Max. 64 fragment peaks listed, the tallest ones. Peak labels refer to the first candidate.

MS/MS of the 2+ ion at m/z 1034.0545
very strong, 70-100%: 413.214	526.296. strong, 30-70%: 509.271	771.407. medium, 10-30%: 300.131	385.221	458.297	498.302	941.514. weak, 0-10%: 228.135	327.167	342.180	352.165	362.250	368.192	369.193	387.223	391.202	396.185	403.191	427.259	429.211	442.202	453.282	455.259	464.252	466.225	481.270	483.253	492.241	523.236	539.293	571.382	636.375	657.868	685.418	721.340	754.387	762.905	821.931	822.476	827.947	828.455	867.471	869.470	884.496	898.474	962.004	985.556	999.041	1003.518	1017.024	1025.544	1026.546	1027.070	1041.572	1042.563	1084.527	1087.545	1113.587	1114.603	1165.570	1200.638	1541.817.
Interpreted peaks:
228.135: NL internal
300.131: b3
385.221: a4
396.185: b4-NH3
413.214: b4
455.259: NNLI internal
458.297: y4
498.302: a5
509.271: b5-NH3
526.296: b5
571.382: y5
685.418: y6
754.387: b7
762.905: y14-NH3²⁺
771.407: y14²⁺
827.947: y15²⁺
828.455: y15²⁺ isotope
867.471: b8
884.496: y16²⁺
941.514: y17²⁺
985.556: y8
1025.544: b10
1026.546: b10 isotope
1042.563: y9
1113.587: y10
1200.638: y11
1541.817: y14
First choice: ANNLIPMLSAGFH(ox)NIPLTK (99%)
Calculated mass: 2066.0983 Da
Precursor error: -1.9 ppm
Share of listed intensity explained: 80%
Bonds covered: 12 of 18
Precursor neutral mass: 2066.094 Da

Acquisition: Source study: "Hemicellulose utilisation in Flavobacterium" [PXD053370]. The sample was sourced from Flavobacterium sp. F52. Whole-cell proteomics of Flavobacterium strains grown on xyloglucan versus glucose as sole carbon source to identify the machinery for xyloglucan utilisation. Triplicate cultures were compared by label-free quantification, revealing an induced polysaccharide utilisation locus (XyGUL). The sample: material: whole cells; medium: minimal A medium with glucose. Proteolysis: trypsin. MS used: Orbitrap Fusion.